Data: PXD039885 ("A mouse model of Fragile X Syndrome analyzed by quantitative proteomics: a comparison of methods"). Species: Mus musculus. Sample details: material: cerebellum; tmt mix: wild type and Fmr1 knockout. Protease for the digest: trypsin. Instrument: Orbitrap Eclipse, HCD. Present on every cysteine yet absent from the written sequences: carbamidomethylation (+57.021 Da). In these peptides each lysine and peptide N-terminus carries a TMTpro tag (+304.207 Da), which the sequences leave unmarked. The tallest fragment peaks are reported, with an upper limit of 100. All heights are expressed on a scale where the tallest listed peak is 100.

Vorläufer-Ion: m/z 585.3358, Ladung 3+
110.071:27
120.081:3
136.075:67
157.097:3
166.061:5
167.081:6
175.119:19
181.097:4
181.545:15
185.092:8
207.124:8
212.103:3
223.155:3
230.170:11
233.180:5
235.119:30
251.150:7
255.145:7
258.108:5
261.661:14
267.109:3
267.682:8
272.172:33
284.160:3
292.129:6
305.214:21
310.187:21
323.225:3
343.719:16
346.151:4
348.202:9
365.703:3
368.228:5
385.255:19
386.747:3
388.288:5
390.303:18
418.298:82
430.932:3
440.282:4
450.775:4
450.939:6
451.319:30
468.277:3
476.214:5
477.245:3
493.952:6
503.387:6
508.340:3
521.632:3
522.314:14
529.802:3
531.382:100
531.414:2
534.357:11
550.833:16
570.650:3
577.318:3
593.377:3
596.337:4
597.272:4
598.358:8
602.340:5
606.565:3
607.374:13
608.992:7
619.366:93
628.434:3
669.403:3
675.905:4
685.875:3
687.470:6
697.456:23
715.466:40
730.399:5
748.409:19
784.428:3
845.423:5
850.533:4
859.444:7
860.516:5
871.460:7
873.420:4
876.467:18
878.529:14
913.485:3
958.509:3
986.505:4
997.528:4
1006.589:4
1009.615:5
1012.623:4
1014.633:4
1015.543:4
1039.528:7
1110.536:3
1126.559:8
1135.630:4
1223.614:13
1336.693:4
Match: ILPSYQEPHLPR
Match probability: 99%
Not ruled out: none close
Modified residues: only the fixed ones; Formula: C75[13C]7H129N19[15N]2O21; Calculated mass: 1752.9847 Da; Bonds covered: 11 of 11; Protein's organism: Mus musculus; Neutral mass: 1752.986 Da
Peak assignments:
ion	m/z
y1+	175.12
y2+	272.17
y3+	385.26
y4+	522.31
y4++	261.66
y5+	619.37
y5++	310.19
y6+	748.41
y7+	876.47
y8+	1039.53
y9+	1126.56
y10+	1223.61
y11+	1336.69
b1+	418.30
b2+	531.38
b3+	628.43
b4+	715.47
b5+	878.53
b6+	1006.59
b7+	1135.63
y2-NH3+	255.15
y3-NH3+	368.23
y5-NH3+	602.34
y6-H2O+	730.40
y6-H2O++	365.70
y7-NH3+	859.44
b4-H2O+	697.46
b5-H2O+	860.52
a1+	390.30
a2+	503.39
a4+	687.47
a5+	850.53
internal PS-CO	157.10
internal PS-H2O	167.08
internal PS	185.09
internal PH-CO	207.12
internal HL-CO	223.16
internal PH	235.12
internal HL	251.15
internal QE	258.11
internal YQ	292.13
internal PHL	348.20
internal PSYQ	476.21
internal EPHL	477.25
imm. H	110.07
imm. Y	136.08
cleaved tag	305.21